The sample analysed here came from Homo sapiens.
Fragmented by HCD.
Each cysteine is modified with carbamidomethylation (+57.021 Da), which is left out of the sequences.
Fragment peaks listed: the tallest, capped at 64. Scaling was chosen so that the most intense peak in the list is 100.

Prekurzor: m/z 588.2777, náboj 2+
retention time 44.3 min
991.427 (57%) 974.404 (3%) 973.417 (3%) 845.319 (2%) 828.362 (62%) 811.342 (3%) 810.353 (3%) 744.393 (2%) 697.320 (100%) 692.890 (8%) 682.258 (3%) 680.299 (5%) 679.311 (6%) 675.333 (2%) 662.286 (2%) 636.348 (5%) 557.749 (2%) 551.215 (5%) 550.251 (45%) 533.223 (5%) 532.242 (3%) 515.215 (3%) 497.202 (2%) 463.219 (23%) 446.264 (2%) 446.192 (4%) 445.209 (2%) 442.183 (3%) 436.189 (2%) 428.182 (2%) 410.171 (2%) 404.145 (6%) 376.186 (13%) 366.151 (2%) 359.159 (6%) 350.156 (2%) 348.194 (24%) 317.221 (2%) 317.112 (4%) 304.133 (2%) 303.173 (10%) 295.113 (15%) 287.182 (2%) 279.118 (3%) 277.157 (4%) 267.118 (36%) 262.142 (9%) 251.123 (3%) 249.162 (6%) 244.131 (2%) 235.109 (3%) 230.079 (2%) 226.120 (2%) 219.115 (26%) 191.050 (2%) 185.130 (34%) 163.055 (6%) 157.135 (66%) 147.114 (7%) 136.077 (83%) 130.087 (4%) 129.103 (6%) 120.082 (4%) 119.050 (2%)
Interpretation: ALYMFSSNDK
Confidence: very high, 99%
Modified residues: none
Formula: C52H78N12O17S
Calculated mass: 1174.5329 Da
Share of listed intensity explained: 87%
Species: Homo sapiens
Labelled peaks:
991.427 (57%)(y8) 974.404 (3%)(y8-NH3) 973.417 (3%)(y8-H2O) 845.319 (2%)(?) 828.362 (62%)(y7) 811.342 (3%)(y7-NH3) 810.353 (3%)(y7-H2O) 744.393 (2%)(?) 697.320 (100%)(y6) 692.890 (8%)(?) 682.258 (3%)(?) 680.299 (5%)(y6-NH3) 679.311 (6%)(y6-H2O) 675.333 (2%)(?) 662.286 (2%)(?) 636.348 (5%)(?) 557.749 (2%)(?) 551.215 (5%)(?) 550.251 (45%)(y5) 533.223 (5%)(y5-NH3) 532.242 (3%)(y5-H2O) 515.215 (3%)(?) 497.202 (2%)(?) 463.219 (23%)(y4) 446.264 (2%)(?) 446.192 (4%)(y4-NH3) 445.209 (2%)(y4-H2O) 442.183 (3%)(int(YMF)) 436.189 (2%)(int(FSSN)) 428.182 (2%)(?) 410.171 (2%)(?) 404.145 (6%)(int(SSND)) 376.186 (13%)(y3) 366.151 (2%)(int(MFS)) 359.159 (6%)(y3-NH3) 350.156 (2%)(?) 348.194 (24%)(b3) 317.221 (2%)(?) 317.112 (4%)(int(SND)) 304.133 (2%)(?) 303.173 (10%)(?) 295.113 (15%)(int(YM)) 287.182 (2%)(?) 279.118 (3%)(int(MF)) 277.157 (4%)(int(LY)) 267.118 (36%)(y5-NH3++) 262.142 (9%)(y2) 251.123 (3%)(int(MF-CO)) 249.162 (6%)(int(LY-CO)) 244.131 (2%)(y2-H2O) 235.109 (3%)(int(FS)) 230.079 (2%)(int(ND)) 226.120 (2%)(?) 219.115 (26%)(?) 191.050 (2%)(?) 185.130 (34%)(b2) 163.055 (6%)(?) 157.135 (66%)(a2) 147.114 (7%)(y1) 136.077 (83%)(immonium Y) 130.087 (4%)(y1-NH3) 129.103 (6%)(y1-H2O) 120.082 (4%)(immonium F) 119.050 (2%)(?)